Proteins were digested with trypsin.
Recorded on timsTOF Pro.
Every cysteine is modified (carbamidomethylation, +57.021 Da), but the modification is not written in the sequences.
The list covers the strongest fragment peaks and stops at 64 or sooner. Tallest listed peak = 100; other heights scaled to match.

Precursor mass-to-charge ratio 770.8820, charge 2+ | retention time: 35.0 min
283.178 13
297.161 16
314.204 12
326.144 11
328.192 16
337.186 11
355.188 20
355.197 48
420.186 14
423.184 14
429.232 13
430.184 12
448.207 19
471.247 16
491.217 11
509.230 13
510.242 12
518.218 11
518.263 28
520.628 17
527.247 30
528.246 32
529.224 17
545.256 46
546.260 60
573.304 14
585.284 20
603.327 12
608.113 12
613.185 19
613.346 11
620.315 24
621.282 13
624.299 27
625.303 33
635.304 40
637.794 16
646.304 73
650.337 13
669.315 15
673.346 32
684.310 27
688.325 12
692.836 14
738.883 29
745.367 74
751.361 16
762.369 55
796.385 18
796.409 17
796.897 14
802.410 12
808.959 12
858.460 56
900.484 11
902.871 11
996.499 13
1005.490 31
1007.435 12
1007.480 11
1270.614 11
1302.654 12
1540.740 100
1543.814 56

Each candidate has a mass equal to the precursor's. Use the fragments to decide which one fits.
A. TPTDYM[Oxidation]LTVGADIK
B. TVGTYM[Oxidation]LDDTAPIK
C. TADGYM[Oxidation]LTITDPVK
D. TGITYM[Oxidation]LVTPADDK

D
Matching b and y ions: 0 for A, 0 for B, 0 for C and 9 for D.

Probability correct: 0.99
Fragment assignments: y7 745.367, y6 646.304, y8 858.460, precursor-NH3^2+ 762.369, b4-H2O 355.197, y5 545.256, y11^2+ 635.304, y9 1005.490, y5-H2O 527.247, precursor-CH4SO^2+ 738.883, b5-H2O 518.263, y4 448.207, b7 796.385, b9 996.499